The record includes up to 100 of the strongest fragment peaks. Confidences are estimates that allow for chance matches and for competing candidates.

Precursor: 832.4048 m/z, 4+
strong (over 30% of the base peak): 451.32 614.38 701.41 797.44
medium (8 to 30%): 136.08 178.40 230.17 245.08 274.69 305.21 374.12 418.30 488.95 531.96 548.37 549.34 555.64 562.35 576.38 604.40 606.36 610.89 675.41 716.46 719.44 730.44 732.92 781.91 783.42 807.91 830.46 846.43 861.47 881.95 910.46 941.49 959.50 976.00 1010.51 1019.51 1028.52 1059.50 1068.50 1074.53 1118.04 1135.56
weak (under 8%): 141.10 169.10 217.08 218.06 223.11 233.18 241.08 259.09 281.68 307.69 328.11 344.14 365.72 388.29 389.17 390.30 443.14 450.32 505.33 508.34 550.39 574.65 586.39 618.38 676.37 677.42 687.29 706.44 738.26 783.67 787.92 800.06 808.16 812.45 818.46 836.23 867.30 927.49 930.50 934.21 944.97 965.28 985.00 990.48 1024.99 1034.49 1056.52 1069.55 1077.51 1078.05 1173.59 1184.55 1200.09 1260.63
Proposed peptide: (tmtpro)-LMGIK(tmtpro)S(ph)EDEAGC(cam)SSVDEESYK(tmtpro), firm
Modifications: a TMTpro tag on the N-terminus, a TMTpro tag on K5, phosphorylation on S6, carbamidomethylation on C12 and a TMTpro tag on K21
Intensity explained: 66%
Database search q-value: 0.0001
Protein: Arginine/serine-rich coiled-coil protein 2 (RSRC2, Q7L4I2)
Protein's organism: Homo sapiens
Residues whose order the peaks leave open: S6-D8
Peak assignments: 451.32 (y1) | 701.41 (y3) | 614.38 (y2) | 797.44 (b9-H3PO4 2+) | 576.38 (b5 2+) | 846.43 (b9 2+) | 941.49 (y5-H2O) | 881.95 (b10 2+) | 830.46 (y4) | 861.47 (b11-H3PO4 2+) | 1074.53 (y6) | 245.08 (int. ED) | 136.08 (imm Y) | 781.91 (b8 2+) | 732.92 (b8-H3PO4 2+) | 1135.56 (b16-H3PO4 2+) | 675.41 (b7-H3PO4 2+) | 910.46 (b11 2+) | 418.30 (b1) | 959.50 (y5) | 1068.50 (b14-H2O 2+) | 1028.52 (b14-H3PO4 2+) | 719.44 (b4) | 305.21 (tag ion) | 374.12 (int. EDE) | 549.34 (b2) | 807.91 (parent-H3PO4 4+) | 1118.04 (b15-H2O 2+) | 606.36 (b3) | 610.89 (b6-H3PO4 2+) | 217.08 (int. ES) | 990.48 (b12 2+) | 812.45 (y4-H2O) | 985.00 (b13-H3PO4 2+) | 1056.52 (y6-H2O) | 1024.99 (b13-H2O 2+) | 389.17 (int. SSVD) | 1184.55 (b16 2+) | 1200.09 (b17-H3PO4 2+) | 808.16 (parent-H3PO4 4+ isotope) | 1173.59 (y7) | 1078.05 (b15-H3PO4 2+) | 241.08 (int. EE-H2O) | 259.09 (int. EE) | 218.06 (int. GC(cam)) | 307.69 (y2 2+) | 1077.51 (b14 2+) | 344.14 (int. VDE) | 390.30 (a1) | 1260.63 (y8)

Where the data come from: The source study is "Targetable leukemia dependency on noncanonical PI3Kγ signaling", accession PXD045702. The sample was prepared from Homo sapiens. The study examines the dependency of acute leukemia cells on noncanonical PI3Kγ signaling, including PAK1 as a substrate, and the effects of the PI3Kγ inhibitor eganelisib. These runs are two injections of one TMTpro-18plex multiplexed phosphopeptide-enriched sample, so the conditions are mixed within each run. Proteolysis was carried out with trypsin. Run on Orbitrap Fusion Lumos, fragmented with HCD.